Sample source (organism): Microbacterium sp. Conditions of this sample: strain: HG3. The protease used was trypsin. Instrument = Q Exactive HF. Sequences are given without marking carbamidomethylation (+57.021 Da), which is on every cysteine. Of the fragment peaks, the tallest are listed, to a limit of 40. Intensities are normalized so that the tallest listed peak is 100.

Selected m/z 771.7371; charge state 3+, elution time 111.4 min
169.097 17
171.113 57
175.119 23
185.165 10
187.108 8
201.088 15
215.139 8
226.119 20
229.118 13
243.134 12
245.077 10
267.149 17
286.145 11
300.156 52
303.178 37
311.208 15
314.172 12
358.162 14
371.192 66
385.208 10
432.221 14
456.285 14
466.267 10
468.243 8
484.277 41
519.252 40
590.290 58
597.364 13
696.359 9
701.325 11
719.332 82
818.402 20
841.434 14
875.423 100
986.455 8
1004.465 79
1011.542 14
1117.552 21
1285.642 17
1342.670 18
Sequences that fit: unassigned